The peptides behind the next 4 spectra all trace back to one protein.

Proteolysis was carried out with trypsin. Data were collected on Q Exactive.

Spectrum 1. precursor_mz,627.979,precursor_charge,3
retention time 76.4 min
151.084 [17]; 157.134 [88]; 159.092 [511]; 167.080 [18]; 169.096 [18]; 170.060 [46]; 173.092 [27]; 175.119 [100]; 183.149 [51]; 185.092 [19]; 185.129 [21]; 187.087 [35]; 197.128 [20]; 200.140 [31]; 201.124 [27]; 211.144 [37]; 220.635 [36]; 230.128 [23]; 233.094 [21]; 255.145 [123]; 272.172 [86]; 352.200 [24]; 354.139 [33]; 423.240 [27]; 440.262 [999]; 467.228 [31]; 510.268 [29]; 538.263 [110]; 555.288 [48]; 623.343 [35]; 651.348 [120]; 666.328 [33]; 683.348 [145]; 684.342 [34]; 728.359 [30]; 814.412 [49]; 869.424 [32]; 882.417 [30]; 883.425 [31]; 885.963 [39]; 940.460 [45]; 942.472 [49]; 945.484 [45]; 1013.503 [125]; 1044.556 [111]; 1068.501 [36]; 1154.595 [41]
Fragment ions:
175.119 → y(1) +R
272.172 → y(2) +P
440.262 → y(4) +PA
220.635 → y(4)^2
555.288 → y(5) +D
683.348 → y(6) +Q
869.424 → y(7) +W
940.460 → y(8) +A
185.129 → b(2) +AL
538.263 → b(5) +DTH
651.348 → b(6) +I
814.412 → b(7) +Y
942.472 → b(8) +Q
1013.503 → b(9) +A
255.145 → y(2)-NH3
423.240 → y(4)-NH3
666.328 → y(6)-NH3
157.134 → a(2)
510.268 → a(5)
169.096 → internal PA
352.200 → internal THI
354.139 → internal DTH
467.228 → internal LDTH
159.092 → Imm-W
Top hit: ALDTHIYQAWQDPAPR [almost certain]

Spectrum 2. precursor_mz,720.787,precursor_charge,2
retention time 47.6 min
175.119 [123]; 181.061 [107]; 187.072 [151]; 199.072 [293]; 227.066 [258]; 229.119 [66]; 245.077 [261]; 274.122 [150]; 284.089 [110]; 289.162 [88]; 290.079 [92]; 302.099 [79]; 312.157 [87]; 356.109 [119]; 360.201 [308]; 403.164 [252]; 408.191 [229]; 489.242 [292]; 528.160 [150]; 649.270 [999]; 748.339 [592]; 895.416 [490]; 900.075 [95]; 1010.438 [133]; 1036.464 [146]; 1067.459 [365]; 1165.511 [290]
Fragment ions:
175.119 → y(1) +R
289.162 → y(2) +N
360.201 → y(3) +A
489.242 → y(4) +E
649.270 → y(5) +C(+57.02)
748.339 → y(6) +V
895.416 → y(7) +F
1010.438 → y(8) +D
1067.459 → y(9) +G
245.077 → b(2) +ED
227.066 → b(2)-H2O
356.109 → b(3)-H2O
528.160 → b(5)-H2O
187.072 → internal EG
284.089 → internal DEG-H2O
290.079 → internal C(+57.02)E
302.099 → internal DEG
Top hit: EDEGDFVC(+57.02)EANR [almost certain]
Looks chimeric with: LC(+57.02)EIDGDEVTC(+57.02)K, 2+, precursor 719.81. Ions: b(2) 274.122, b(3) 403.164, y(3) 408.191, y(9) 1036.464, y(10) 1165.511

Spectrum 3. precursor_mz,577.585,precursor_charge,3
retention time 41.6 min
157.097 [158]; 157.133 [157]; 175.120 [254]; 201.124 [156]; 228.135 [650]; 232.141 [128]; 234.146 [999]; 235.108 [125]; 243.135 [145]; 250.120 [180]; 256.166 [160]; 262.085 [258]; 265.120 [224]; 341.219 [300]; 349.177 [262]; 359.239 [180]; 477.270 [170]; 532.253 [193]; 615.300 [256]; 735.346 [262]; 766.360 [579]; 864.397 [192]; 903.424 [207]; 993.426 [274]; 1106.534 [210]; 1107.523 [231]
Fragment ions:
234.146 → y(2) +SK
349.177 → y(3) +D
477.270 → y(4) +K
735.346 → y(6) +EE
864.397 → y(7) +E
993.426 → y(8) +E
1106.534 → y(9) +L
262.085 → b(3) +GGM(+15.99)
Top hit: GGM(+15.99)EYALEEEEKDSK [almost certain]

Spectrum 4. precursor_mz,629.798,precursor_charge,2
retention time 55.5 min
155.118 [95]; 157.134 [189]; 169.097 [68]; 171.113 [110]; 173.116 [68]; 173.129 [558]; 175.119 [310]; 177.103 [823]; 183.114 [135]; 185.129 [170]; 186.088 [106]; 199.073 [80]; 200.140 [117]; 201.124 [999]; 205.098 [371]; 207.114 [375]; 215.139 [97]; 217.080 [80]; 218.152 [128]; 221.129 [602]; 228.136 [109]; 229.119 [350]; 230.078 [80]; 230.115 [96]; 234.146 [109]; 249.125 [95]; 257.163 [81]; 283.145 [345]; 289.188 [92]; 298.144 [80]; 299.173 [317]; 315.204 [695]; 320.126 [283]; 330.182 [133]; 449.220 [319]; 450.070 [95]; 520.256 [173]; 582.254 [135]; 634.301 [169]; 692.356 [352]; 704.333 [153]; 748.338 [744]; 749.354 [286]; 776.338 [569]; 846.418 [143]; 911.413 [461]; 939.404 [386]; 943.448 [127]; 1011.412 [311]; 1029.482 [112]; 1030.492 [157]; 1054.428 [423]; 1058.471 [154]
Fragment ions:
218.152 → y(2) +AK
289.188 → y(3) +A
449.220 → y(4) +C(+57.02)
520.256 → y(5) +A
634.301 → y(6) +N
748.338 → y(7) +N
911.413 → y(8) +Y
1058.471 → y(9) +F
201.124 → b(2) +LS
200.140 → y(2)-H2O
183.114 → b(2)-H2O
330.182 → b(3)-H2O
173.129 → a(2)
Top hit: LSFYNNAC(+57.02)AAK [almost certain]

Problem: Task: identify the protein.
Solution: Uncharacterized protein (THAPSDRAFT_13556, B8BUM3, Thalassiosira pseudonana).

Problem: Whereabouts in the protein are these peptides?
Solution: ALDTHIYQAWQDPAPR (234-249), LSFYNNACAAK (250-260), EDEGDFVCEANR (422-433), GGMEYALEEEEKDSK (442-456).

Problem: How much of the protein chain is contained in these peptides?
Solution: The covered part amounts to 54 of 499 residues (11%).